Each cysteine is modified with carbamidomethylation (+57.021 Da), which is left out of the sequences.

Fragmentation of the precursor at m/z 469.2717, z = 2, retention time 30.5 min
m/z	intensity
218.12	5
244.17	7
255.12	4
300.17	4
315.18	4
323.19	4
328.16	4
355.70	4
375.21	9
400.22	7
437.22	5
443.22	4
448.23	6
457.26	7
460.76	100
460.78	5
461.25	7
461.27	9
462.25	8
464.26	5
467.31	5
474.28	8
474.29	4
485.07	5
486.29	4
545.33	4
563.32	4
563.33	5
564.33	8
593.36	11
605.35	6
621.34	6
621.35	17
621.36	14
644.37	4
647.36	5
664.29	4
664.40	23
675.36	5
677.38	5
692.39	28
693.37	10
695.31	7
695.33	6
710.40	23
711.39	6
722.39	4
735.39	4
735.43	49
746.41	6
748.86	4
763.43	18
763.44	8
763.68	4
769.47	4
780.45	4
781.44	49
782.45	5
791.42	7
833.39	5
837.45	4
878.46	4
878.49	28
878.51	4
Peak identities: 464.26 is y4, 563.33 is y5 +V, 710.40 is y6 +F, 355.70 is y6(2+), 781.44 is y7 +A, 375.21 is b3 +RAF, 474.29 is b4 +V, 621.35 is b5 +F, 692.39 is b6 +A, 763.43 is b7 +A, 693.37 is y6-17, 457.26 is b4-17, 675.36 is b6-17, 746.41 is b7-17, 664.40 is a6, 735.43 is a7, 460.76 is p-17(2+)
Best hit: RAFVFAAR
ID confidence: very high
Modified residues: none; Chemical formula: C44H68N14O9; Calculated mass: 936.5294 Da; Matched intensity: 56%; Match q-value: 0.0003; Protein: Uncharacterized protein (NEF87_004594, A0ABY6HXQ7); Taxon: Candidatus Lokiarchaeum; Order not shown by the fragments: none

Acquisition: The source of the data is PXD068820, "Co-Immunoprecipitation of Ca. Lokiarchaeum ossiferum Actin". Sample organism: Candidatus Lokiarchaeum ossiferum. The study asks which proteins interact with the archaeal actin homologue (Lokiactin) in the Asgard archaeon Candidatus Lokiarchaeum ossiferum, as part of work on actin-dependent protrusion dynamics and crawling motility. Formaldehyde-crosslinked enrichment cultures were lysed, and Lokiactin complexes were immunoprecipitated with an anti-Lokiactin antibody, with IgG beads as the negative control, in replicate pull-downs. The sample: material: formaldehyde-crosslinked cell lysate; treatment: anti-Lokiactin antibody pull-down; extract: immunoprecipitation, on-bead digest. Cleavage enzyme: trypsin. The peptides were measured on timsTOF HT.